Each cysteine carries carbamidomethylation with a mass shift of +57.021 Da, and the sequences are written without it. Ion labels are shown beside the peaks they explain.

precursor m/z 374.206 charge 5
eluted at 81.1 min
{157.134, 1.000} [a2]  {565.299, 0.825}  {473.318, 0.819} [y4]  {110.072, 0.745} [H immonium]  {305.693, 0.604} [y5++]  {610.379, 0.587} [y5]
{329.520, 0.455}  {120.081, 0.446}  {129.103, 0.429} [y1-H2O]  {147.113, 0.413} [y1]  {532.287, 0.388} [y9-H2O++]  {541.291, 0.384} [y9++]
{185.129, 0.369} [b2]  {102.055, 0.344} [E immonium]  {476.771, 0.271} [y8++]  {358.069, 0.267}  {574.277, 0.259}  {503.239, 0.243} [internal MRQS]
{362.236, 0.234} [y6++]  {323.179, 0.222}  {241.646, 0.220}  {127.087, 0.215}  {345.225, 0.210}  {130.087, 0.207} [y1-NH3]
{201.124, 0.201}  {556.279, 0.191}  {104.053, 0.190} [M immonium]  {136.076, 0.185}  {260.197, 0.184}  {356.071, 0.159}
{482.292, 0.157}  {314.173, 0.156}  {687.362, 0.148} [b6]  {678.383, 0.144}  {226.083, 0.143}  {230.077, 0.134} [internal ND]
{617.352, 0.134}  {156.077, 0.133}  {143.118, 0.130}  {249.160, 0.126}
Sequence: LAMRQSVENDIHGLRK (firm)
Modified residues: none; Formula: C78H135N27O24S; Calculated monoisotopic mass: 1865.9894 Da; Backbone bonds with an ion: 8 of 15; Species: Homo sapiens; Neutral mass: 1865.994 Da

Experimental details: The specimen is from Homo sapiens. MS/MS fragmentation: HCD.